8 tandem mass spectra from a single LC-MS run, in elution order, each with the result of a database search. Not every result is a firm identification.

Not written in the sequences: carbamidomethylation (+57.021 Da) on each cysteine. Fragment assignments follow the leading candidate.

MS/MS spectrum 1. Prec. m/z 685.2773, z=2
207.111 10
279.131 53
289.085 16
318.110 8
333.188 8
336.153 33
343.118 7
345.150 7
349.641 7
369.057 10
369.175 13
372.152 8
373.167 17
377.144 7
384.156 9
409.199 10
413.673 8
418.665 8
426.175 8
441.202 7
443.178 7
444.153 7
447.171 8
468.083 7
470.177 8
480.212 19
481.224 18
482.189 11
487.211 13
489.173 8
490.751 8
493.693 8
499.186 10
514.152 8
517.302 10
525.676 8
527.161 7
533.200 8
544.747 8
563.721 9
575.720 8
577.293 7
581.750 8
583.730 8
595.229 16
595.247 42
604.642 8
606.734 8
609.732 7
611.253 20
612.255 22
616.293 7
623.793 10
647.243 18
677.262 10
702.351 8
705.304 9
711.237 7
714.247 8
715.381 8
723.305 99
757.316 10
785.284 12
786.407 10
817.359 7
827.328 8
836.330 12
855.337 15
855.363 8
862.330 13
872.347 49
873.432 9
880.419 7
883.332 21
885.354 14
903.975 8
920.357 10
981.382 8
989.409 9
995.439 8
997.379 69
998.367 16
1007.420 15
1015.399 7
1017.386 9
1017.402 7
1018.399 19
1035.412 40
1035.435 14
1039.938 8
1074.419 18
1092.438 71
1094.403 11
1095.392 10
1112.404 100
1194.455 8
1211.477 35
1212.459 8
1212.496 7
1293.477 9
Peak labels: 480.212 -> y3 +SW[Dioxidation]R; 595.247 -> y4 +D; 723.305 -> y5 +Q; 883.332 -> y6 +C; 997.379 -> y7 +N; 499.186 -> y7++; 1112.404 -> y8 +D; 1211.477 -> y9 +V; 373.167 -> b4; 487.211 -> b5 +N; 647.243 -> b6 +C; 705.304 -> y5-H2O; 1094.403 -> y8-H2O; 1095.392 -> y8-NH3; 1194.455 -> y9-NH3; 489.173 -> internal VDNC
Candidate peptides:
  SAVDNCQDSW[Dioxidation]R - strong, 85%
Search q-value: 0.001; Protein's organism: Mus musculus

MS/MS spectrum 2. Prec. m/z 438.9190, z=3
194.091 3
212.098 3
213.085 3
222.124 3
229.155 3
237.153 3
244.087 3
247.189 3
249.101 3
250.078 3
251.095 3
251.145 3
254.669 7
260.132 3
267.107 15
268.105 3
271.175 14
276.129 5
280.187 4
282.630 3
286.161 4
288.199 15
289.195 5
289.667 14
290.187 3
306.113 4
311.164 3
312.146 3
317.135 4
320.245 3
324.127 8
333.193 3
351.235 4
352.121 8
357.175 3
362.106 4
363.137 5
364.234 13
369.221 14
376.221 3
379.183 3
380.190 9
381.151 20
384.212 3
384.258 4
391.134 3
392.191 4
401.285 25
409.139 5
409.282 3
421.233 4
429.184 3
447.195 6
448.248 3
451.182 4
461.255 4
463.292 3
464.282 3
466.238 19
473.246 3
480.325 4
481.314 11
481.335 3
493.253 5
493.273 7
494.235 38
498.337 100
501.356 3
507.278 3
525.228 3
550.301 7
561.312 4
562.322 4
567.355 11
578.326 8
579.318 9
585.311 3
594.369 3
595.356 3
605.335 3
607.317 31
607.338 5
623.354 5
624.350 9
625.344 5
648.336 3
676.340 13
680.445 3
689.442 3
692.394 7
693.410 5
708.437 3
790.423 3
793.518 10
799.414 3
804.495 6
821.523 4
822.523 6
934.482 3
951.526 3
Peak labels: 288.199 -> y2 +LR; 401.285 -> y3 +I; 498.337 -> y4 +P; 595.356 -> y5 +D[Dehydrated]; 708.437 -> y6 +I; 951.526 -> y9 +EGG; 364.234 -> b3 +IIH; 493.273 -> b4 +E; 550.301 -> b5 +G; 607.317 -> b6 +G; 271.175 -> y2-NH3; 384.258 -> y3-NH3; 480.325 -> y4-H2O; 481.314 -> y4-NH3; 578.326 -> y5-NH3; 289.667 -> y5-NH3++; 934.482 -> y9-NH3; 799.414 -> b8-H2O; 579.318 -> a6; 324.127 -> internal HEG; 357.175 -> internal EGGI; 380.190 -> internal IHE; 381.151 -> internal HEGG
Candidate peptides:
  IIHEGGID[Dehydrated]PILR - strong, 90%
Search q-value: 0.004; Protein's organism: Mus musculus

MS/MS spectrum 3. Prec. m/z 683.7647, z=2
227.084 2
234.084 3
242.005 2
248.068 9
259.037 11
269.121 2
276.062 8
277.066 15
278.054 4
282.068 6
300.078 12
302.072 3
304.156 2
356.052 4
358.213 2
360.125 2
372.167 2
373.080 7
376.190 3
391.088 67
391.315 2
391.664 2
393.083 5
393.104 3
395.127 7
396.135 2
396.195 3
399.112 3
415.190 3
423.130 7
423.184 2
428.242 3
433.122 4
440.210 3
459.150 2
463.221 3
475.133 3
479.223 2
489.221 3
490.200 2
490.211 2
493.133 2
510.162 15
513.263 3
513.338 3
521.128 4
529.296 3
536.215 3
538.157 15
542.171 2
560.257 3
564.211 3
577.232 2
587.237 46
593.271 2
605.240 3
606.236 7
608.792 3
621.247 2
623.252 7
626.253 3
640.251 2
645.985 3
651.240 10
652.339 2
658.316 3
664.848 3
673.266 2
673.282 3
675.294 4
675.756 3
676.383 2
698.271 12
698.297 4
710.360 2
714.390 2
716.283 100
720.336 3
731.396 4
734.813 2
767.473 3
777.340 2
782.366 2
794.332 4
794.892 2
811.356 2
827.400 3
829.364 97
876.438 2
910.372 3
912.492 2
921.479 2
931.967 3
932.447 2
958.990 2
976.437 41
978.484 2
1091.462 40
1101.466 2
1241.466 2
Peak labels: 304.156 -> y2 +ER; 415.190 -> y3 +E[Dehydrated]; 587.237 -> y5 +DG; 716.283 -> y6 +E; 829.364 -> y7 +L; 976.437 -> y8 +F; 1091.462 -> y9 +D; 626.253 -> y10++ +C; 276.062 -> b2 +DC; 391.088 -> b3 +D; 538.157 -> b4 +F; 651.240 -> b5 +L; 698.271 -> y6-H2O; 811.356 -> y7-H2O; 373.080 -> b3-H2O; 248.068 -> a2; 510.162 -> a4; 423.130 -> internal CDF; 536.215 -> internal CDFL
Candidate peptides:
  DCDFLEDGE[Dehydrated]ER - weak, 40%
  DCDFLEDGEE[Dehydrated]R - very weak, 35%
  DCDFLED[Dehydrated]GEER - very weak, 15%
Protein's organism: Mus musculus

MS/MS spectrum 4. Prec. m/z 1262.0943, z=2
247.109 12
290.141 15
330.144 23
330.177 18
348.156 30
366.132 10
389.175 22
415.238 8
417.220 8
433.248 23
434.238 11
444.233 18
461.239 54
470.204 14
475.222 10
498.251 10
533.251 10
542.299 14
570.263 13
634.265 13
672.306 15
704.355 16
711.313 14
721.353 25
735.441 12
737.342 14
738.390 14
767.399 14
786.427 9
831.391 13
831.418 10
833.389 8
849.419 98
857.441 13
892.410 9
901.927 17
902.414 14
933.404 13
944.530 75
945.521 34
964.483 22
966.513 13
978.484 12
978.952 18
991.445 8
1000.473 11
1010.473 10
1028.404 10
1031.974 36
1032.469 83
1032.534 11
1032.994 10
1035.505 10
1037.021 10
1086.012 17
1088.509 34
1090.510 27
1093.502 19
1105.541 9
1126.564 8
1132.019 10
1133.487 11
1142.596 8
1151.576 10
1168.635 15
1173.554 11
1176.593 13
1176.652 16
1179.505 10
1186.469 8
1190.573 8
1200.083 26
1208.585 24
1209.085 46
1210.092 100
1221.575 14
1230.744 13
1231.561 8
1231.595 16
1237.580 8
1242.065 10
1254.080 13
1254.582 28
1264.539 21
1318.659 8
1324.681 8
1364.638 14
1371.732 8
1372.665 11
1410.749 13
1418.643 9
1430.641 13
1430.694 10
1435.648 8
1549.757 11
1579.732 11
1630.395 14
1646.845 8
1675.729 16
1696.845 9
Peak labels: 290.141 -> y2 +DR; 475.222 -> y4 +GQ; 901.927 -> y17++; 1031.974 -> y19++ +PY; 1088.509 -> y20++ +I; 247.109 -> b2 +VM[Oxidation]; 348.156 -> b3 +T; 461.239 -> b4 +I; 721.353 -> b6 +PY; 849.419 -> b7 +Q; 1364.638 -> b12; 330.144 -> b3-H2O; 831.418 -> b7-H2O; 1696.845 -> b16-CH4SO; 433.248 -> a4; 1032.469 -> y19++ isotope
Candidate peptides:
  VM[Oxidation]TIPYQPM[Dioxidation]PASSPVICAGGQDR - very weak, 30%

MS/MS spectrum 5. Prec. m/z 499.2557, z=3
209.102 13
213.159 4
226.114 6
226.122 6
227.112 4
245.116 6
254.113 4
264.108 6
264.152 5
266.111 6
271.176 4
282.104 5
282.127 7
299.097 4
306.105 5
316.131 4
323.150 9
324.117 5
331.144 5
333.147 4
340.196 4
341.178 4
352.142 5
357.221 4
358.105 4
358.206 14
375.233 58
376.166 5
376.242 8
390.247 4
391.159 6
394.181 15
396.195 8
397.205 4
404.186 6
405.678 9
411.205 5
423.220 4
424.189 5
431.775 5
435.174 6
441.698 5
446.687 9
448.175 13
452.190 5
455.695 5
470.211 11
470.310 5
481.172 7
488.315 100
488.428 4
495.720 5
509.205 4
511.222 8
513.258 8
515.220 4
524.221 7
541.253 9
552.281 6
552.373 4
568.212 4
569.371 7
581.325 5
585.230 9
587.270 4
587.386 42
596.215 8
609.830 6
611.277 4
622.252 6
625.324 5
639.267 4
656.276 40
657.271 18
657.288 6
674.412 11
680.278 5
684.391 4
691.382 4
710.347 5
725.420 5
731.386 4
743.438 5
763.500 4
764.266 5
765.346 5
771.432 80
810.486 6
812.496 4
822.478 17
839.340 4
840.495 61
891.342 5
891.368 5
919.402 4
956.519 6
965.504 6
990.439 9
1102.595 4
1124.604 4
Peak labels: 375.233 -> y3 +LSR; 488.315 -> y4 +L; 587.386 -> y5 +V; 674.412 -> y6 +S; 743.438 -> y7 +S[Dehydrated]; 840.495 -> y8 +P; 1102.595 -> y10 +FD; 209.102 -> b2 +AH; 323.150 -> b3 +N; 394.181 -> b4 +A; 541.253 -> b5 +F; 656.276 -> b6 +D; 357.221 -> y3-H2O; 358.206 -> y3-NH3; 470.310 -> y4-H2O; 569.371 -> y5-H2O; 725.420 -> y7-H2O; 822.478 -> y8-H2O; 376.166 -> b4-H2O; 524.221 -> b5-NH3; 891.368 -> b9-H2O; 446.687 -> b9-NH3++; 990.439 -> b10-H2O; 495.720 -> b10-H2O++; 513.258 -> a5; 213.159 -> internal VL; 254.113 -> internal PS[Dehydrated]S; 470.211 -> internal HNAF
Candidate peptides:
  AHNAFDPS[Dehydrated]SVLLSR - moderate, 80%
  AHNAFDPSS[Dehydrated]VLLSR - very weak, 5%
Protein's organism: Mus musculus

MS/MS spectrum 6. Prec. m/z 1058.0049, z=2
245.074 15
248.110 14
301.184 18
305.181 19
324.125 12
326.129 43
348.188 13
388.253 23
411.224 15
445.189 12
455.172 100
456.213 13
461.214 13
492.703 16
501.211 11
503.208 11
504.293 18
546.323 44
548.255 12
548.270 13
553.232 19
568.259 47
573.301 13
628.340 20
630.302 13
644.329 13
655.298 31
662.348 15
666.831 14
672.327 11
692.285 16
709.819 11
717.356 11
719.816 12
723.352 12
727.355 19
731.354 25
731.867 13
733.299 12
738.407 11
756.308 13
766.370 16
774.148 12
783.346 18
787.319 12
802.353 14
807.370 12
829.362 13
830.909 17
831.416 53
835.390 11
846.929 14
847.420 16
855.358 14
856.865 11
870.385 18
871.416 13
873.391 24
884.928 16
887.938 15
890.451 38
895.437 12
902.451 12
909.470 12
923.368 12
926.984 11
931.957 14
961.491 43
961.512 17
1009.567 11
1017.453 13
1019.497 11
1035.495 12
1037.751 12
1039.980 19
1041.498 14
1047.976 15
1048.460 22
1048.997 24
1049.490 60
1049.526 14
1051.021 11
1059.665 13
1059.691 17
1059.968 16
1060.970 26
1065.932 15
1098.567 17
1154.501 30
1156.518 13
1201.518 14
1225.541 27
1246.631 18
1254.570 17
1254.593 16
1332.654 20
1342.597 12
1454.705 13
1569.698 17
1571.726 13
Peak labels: 388.253 -> y3 +QLK; 546.323 -> y5 +SA; 890.451 -> y8 +TQD; 961.491 -> y9 +A; 1098.567 -> y10 +H; 1332.654 -> y12 +SF; 666.831 -> y12++; 830.909 -> y15++ +LSQ; 895.437 -> y16++ +E; 326.129 -> b3 +[Glu->pyro-Glu]-EVD; 455.172 -> b4 +E; 568.259 -> b5 +L; 655.298 -> b6 +S; 783.346 -> b7 +Q; 870.385 -> b8 +S; 1017.453 -> b9 +F; 1154.501 -> b10 +H; 1225.541 -> b11 +A; 1569.698 -> b14 +TQD; 644.329 -> y6-NH3; 855.358 -> b16-H2O++; 1048.997 -> p-H2O++; 1049.490 -> p-NH3++; 445.189 -> internal DELS
Candidate peptides:
  [Glu->pyro-Glu]-EVDELSQSFHATQDSAQLK - moderate, 75%

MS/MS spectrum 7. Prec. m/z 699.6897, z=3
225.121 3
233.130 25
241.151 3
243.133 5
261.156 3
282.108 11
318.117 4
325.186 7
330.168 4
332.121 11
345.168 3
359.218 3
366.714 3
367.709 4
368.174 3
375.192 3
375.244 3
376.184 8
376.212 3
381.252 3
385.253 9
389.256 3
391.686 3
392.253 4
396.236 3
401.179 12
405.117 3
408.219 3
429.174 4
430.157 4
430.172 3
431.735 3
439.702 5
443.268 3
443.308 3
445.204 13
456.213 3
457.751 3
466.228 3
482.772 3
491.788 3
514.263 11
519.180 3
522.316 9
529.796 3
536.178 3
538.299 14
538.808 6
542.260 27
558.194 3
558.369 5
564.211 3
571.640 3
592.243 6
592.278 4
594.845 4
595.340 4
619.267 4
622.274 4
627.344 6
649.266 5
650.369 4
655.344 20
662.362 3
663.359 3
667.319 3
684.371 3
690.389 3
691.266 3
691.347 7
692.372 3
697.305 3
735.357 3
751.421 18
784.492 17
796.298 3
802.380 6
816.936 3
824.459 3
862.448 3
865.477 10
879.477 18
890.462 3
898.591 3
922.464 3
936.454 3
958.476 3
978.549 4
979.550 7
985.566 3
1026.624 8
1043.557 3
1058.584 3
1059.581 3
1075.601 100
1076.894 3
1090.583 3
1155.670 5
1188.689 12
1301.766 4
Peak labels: 385.253 -> y3 +PIR; 522.316 -> y4 +H; 650.369 -> y5 +Q; 751.421 -> y6 +T; 376.212 -> y6++; 879.477 -> y7 +Q; 978.549 -> y8 +V; 1075.601 -> y9 +P; 538.299 -> y9++; 1188.689 -> y10 +I; 594.845 -> y10++; 1301.766 -> y11 +L; 862.448 -> y14++ +CDF; 796.298 -> b6; 431.735 -> y7-NH3++; 1058.584 -> y9-NH3; 529.796 -> y9-NH3++; 233.130 -> a2; 325.186 -> internal PVQ; 376.184 -> internal DFL; 536.178 -> internal P[Oxidation]CDF; 649.266 -> internal P[Oxidation]CDFL; 691.347 -> internal PVQTQH; 1059.581 -> y9-NH3 isotope
Candidate peptides:
  M[Oxidation]IP[Oxidation]CDFLIPVQTQHPIR - moderate, 70%

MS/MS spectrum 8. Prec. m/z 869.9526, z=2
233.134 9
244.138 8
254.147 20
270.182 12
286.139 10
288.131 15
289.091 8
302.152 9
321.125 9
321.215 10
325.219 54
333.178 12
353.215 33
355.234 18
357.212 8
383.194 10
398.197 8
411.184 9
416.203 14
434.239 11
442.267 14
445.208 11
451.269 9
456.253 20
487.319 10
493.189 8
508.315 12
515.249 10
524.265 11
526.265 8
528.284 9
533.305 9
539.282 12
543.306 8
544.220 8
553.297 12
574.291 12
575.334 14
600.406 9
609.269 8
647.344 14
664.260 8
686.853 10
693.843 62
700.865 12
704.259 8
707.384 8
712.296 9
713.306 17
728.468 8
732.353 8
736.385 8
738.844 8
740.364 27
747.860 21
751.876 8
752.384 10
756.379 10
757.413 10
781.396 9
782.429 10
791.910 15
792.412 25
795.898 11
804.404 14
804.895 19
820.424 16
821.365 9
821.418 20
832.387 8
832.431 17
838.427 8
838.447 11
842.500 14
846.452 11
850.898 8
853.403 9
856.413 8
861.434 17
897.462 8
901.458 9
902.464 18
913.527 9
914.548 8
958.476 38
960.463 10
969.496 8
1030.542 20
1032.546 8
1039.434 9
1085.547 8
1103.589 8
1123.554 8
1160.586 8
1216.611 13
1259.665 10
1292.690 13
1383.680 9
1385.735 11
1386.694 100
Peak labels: 804.404 -> y7; 901.458 -> y8 +P; 958.476 -> y9 +G; 1386.694 -> y12 +PW[Dioxidation]L; 693.843 -> y12++; 791.910 -> y14++ +PV; 820.424 -> y15++ +G; 254.147 -> b3 +VGP; 353.215 -> b4 +V; 838.447 -> b8; 442.267 -> y4-H2O; 325.219 -> a4; 861.434 -> p-NH3++; 792.412 -> y14++ isotope
Candidate peptides:
  VGPVPW[Dioxidation]LGPQTDEAIK - very weak, 35%

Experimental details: The analysed material came from Mus musculus. The sample: material: spleen macrophages; health: beta-thalassemia; genotype: Hbbth3/+ (heterozygous beta1/beta2 globin deletion). Proteolysis was carried out with trypsin. Data were collected on timsTOF Pro 2.